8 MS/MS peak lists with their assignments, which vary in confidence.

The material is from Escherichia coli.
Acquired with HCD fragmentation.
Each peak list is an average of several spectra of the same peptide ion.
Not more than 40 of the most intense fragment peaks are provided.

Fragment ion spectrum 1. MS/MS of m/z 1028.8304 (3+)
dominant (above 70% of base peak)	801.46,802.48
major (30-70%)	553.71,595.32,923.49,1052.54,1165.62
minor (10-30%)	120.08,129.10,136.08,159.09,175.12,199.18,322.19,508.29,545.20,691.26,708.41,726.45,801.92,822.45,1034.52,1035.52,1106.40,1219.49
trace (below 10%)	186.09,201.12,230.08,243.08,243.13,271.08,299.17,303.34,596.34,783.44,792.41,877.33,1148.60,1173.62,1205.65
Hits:
1. DNLLM[+15.9949]RMKDEEWNDIIETNLSSVFR	0.50
2. DNLLMRM[+15.9949]KDEEWNDIIETNLSSVFR	0.35
3. DNLLMRMKDEEW[+15.9949]NDIIETNLSSVFR	0.05
Species: Escherichia coli
Peaks accounted for, assuming the first:
mz,ion
1052.54,y_9
1165.62,y_10
923.49,y_8
595.32,y_5
822.45,y_7
708.41,y_6
175.12,y_1
508.29,y_4
159.09,imm(W)
1035.52,y_9-NH3
120.08,imm(F)
545.20,internal-EWND
1034.52,y_9-H2O
322.19,y_2
201.12,internal-LS
230.08,b_2
243.13,internal-IE
1148.60,y_10-NH3

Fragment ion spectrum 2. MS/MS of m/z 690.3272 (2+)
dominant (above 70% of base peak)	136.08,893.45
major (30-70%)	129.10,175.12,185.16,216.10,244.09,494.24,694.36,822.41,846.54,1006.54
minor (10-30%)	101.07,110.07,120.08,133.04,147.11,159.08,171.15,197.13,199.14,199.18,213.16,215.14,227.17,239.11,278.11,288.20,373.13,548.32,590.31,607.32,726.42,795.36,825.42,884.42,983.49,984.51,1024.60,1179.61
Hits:
1. GDAELAQ[+0.9840]SISMTR	0.99
Chemical formula: C55H94N16O23S | Species: Escherichia coli
Peaks accounted for:
mz,ion
175.12,y_1
244.09,b_3
694.36,y_6
216.10,a_3
494.24,y_4
373.13,b_4
607.32,y_5

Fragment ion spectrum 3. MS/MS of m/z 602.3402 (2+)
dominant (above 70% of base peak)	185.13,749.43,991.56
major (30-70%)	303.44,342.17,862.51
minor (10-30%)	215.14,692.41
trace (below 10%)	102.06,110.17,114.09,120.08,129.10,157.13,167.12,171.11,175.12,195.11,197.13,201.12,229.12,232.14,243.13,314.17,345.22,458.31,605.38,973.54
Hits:
1. [+42.0106]-AVEIGSFLLGR	0.99
Chemical formula: C55H90N14O16 | Species: Escherichia coli
Peaks accounted for:
mz,ion
185.13,a_2
749.43,y_7
991.56,y_9
862.51,y_8
342.17,b_3
692.41,y_6
215.14,internal-EI-CO
605.38,y_5
232.14,y_2
195.11,b_2-H2O
458.31,y_4
973.54,y_9-H2O
175.12,y_1
345.22,y_3
229.12,internal-VE
120.08,imm(F)
314.17,a_3
201.12,internal-VE-CO
171.11,internal-IG
243.13,internal-EI
102.06,imm(E)

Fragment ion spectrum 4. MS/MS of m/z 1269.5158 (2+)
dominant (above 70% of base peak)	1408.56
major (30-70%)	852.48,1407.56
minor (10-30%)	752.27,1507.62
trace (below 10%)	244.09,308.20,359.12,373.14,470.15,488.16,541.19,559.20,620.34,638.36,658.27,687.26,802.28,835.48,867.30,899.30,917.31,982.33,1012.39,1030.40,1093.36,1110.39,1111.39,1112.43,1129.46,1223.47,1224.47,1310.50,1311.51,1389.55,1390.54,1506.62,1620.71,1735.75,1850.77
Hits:
1. DGAEDAQDDLVPSIQDDGCESGACK	0.90
Chemical formula: C99H156N28O46S2 | Species: Escherichia coli
Peaks accounted for:
mz,ion
1030.40,b_10
917.31,b_9
559.20,b_6
687.26,b_7
244.09,b_3
1012.39,b_10-H2O
470.15,b_5-H2O
488.16,b_5
541.19,b_6-H2O
1129.46,b_11
373.14,b_4
802.28,b_8
899.30,b_9-H2O

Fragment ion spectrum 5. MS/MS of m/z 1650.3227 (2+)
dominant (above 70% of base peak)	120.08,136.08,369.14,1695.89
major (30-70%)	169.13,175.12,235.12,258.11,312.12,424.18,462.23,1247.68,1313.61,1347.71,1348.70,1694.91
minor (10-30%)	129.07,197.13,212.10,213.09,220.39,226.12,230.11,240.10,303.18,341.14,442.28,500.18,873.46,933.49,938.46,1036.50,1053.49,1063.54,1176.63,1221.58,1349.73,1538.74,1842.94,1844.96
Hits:
1. QEAGM[+15.9949]VFQQFYLFPHLTALENVMFGPLR	0.60
Peaks accounted for:
mz,ion
120.08,imm(F)
369.14,b_4-NH3
136.08,imm(Y)
1695.89,y_15 isotope
1348.70,y_12 isotope
1694.91,y_15
235.12,internal-PH
175.12,y_1
1347.71,y_12
258.11,b_2
312.12,b_3-NH3
1349.73,y_12 2nd isotope
230.11,a_2
129.07,internal-AG
442.28,y_4
240.10,b_2-H2O

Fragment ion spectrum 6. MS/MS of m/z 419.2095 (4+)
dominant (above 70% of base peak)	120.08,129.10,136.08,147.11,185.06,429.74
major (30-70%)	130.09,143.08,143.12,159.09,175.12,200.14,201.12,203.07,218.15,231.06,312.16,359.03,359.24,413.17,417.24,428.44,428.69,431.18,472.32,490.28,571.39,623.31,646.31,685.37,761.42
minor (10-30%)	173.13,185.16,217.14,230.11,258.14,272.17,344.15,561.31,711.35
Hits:
1. DDLSM[+15.9949]IAVQGPNAQAK	0.90
Chemical formula: C69H116N20O26S | Species: Escherichia coli
Peaks accounted for:
mz,ion
129.10,y_1-H2O
147.11,y_1
130.09,y_1-NH3
201.12,y_2-NH3
231.06,b_2
413.17,b_4-H2O
203.07,a_2
218.15,y_2
431.18,b_4
200.14,y_2-H2O
417.24,y_4
685.37,y_7
344.15,b_3

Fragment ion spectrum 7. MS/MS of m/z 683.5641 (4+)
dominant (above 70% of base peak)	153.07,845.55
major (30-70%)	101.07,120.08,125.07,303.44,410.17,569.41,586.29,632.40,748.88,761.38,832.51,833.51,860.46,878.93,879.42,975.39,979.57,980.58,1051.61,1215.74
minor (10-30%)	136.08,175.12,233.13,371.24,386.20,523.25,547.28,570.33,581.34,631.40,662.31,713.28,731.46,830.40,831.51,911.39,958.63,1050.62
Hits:
1. AM[+15.9949]HELDFDPYGFEW[+3.9949]LVVDDKER	0.90
Chemical formula: C123H175N29O40S | Species: Escherichia coli
Peaks accounted for:
mz,ion
120.08,imm(F)
748.88,y_12(2+)
878.93,y_14(2+)
879.42,y_14(2+) isotope
761.38,y_6
586.29,y_14(3+)
860.46,y_7
975.39,b_8
830.40,y_13(2+)
713.28,b_6
136.08,imm(Y)
175.12,y_1
662.31,y_5
547.28,y_4
911.39,b_8-CH4SO

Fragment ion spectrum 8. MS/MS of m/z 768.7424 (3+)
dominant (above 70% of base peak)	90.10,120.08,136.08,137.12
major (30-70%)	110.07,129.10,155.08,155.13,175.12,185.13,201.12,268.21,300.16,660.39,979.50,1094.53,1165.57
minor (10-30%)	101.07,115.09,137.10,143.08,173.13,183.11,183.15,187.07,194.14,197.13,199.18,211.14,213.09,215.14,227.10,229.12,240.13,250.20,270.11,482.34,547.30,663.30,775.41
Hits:
1. GDLPPGSGK[+8.0142]PEMYASDLVTLLK[+8.0142]	0.60
Peaks accounted for:
mz,ion
137.12,y_1-H2O
136.08,imm(Y)
155.13,y_1
268.21,y_2
482.34,y_4
663.30,b_8-H2O
250.20,y_2-H2O